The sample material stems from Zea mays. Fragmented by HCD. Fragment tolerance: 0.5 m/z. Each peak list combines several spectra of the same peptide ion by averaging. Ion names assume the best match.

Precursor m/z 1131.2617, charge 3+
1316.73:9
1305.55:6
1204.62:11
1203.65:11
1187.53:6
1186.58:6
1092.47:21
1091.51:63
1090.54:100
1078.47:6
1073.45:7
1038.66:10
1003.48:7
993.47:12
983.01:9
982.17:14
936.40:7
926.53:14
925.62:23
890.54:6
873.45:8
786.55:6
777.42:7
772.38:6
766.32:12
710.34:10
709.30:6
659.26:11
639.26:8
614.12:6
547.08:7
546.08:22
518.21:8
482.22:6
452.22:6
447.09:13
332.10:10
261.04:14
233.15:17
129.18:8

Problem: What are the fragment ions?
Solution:
452.22 → y4
709.30 → y7
766.32 → y8
936.40 → y10
993.47 → y11
1090.54 → y12
1203.65 → y13
1316.73 → y14
261.04 → b2
332.10 → b3
447.09 → b4
659.26 → b6
772.38 → b7
786.55 → b14^2
925.62 → b16^2
982.17 → b17^2
1038.66 → b18^2
129.18 → y1-18
233.15 → a2
518.21 → a5
546.08 → b5 or y12^2
1091.51 → y12 iso1

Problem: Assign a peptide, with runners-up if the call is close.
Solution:
1. M(+15.99)IADVLLDDALKEQYDLILLPGGLGGAEAYAK (confidence 99%)

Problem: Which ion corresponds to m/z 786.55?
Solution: m/z 786.55 is b14^2: the first 14 residues (MIADVLLDDALKEQ), charge 2+.

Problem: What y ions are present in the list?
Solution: y4, y7, y8, y10, y11, y12, y13 and y14.